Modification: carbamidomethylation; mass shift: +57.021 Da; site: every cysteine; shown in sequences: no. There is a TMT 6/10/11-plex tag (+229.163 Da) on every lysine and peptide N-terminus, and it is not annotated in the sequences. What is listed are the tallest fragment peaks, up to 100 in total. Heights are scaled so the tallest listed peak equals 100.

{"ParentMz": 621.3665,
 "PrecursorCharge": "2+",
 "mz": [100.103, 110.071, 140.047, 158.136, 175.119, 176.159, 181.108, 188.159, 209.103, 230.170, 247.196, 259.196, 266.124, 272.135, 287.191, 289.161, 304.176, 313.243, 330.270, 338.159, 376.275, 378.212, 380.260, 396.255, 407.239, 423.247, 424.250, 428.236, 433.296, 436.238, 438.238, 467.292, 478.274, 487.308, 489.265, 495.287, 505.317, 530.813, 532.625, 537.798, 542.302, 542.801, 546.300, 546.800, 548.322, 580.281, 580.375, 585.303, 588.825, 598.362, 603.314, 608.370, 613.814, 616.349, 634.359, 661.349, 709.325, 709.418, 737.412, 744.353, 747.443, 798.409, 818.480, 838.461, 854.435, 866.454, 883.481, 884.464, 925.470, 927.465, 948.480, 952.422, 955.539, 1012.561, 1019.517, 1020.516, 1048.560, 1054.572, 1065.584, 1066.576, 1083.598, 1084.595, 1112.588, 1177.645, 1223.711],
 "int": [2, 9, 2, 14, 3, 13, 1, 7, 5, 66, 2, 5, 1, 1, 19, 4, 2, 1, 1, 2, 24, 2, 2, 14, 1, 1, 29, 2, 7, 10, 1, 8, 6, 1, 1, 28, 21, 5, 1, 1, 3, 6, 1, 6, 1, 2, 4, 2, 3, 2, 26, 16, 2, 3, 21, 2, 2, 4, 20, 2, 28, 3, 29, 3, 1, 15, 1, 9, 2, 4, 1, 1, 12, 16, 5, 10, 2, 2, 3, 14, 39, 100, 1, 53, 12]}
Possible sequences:
1. GHALEEK, near certain
Mods: only the fixed ones
Chemical formula: C49[13C]8H94N12[15N]2O16
Precursor mass error: +0.3 ppm
From protein: VWFA domain-containing protein (NEMVEDRAFT_v1g207953, A7S7E3)
Protein positions: 2336-2342
Precursor neutral mass: 1240.718 Da
Order not fixed by the main ion series: none
Peak annotations: y1 +K 376.275; y2 +E 505.317; y3 +E 634.359; y4 +L 747.443; y5 +A 818.480; y6 +H 955.539; y6^2+ 478.274; b1 +G 287.191; b2 +H 424.250; b3 +A 495.287; b4 +L 608.370; b5 +E 737.412; b6 +E 866.454; y2-H2O 487.308; y3-H2O 616.349; a1 259.196; a2 396.255; a3 467.292; a4 580.375; a5 709.418; a6 838.461; H immonium 110.071; intact tag 230.170

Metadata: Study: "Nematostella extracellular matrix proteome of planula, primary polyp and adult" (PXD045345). The biological material was derived from Nematostella vectensis. Conditions of this sample: material: decellularized mesoglea (extracellular matrix). Protease: trypsin. Instrument | Q Exactive.